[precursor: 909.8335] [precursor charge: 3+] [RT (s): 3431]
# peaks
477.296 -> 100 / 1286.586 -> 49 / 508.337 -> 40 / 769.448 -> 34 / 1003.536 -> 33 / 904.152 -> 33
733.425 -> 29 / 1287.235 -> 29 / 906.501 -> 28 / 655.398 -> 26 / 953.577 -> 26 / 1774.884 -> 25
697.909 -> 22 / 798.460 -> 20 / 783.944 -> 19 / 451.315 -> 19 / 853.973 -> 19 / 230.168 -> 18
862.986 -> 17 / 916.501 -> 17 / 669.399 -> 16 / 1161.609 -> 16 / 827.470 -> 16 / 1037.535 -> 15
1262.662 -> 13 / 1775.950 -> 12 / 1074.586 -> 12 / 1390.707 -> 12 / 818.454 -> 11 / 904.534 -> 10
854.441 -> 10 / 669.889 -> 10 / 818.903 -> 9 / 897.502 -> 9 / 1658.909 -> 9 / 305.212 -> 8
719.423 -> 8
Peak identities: 305.212: tag ion; 451.315: y1+; 477.296: b3++; 508.337: y2+; 655.398: y3+; 669.399: b7++; 697.909: b8++; 733.425: b9++; 769.448: y4+; 783.944: b10++; 818.454: b11-H2O++; 827.470: b11++; 853.973: b12-H2O++; 862.986: b12++; 897.502: b13-H2O++; 904.152: p-NH3+++; 906.501: b13++; 916.501: y5+; 953.577: b3+; 1003.536: y6+; 1074.586: y7+; 1161.609: y8+; 1262.662: y9+; 1390.707: y11+; 1774.884: y15+
Suggested sequence: (tmtpro)-K(tmtpro)TDPSSLGATSASFNFGK(tmtpro)
Match confidence: almost certain, 99%
Modifications: a TMTpro tag on the N-terminus, a TMTpro tag on K1 and a TMTpro tag on K18 | Calculated mass: 2726.5061 Da | Taxon: Homo sapiens | Neutral mass: 2726.479 Da | Stretches of unproven order: K1-D3, P4-L7

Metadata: Species in the dataset: Homo sapiens and Bos taurus. The study develops a post-labelling treatment to reverse over-labelling of serine, threonine and tyrosine residues by NHS-ester isobaric (TMT) reagents, aiming to improve identification and quantitation. A BSA/casein digest was treated with methanol, ammonium hydroxide, hydroxylamine or methylamine, and TMTpro-labelled Expi293 human cell peptides were quenched with Tris, hydroxylamine or methylamine, then pooled and phospho-enriched to test compatibility with phosphopeptides. Recorded for this sample: strain: Expi293; material: cell line tryptic peptides; treatment: Tris quench. The digest was prepared with trypsin. For these measurements the instrument was Orbitrap Ascend and fragmentation was done by HCD.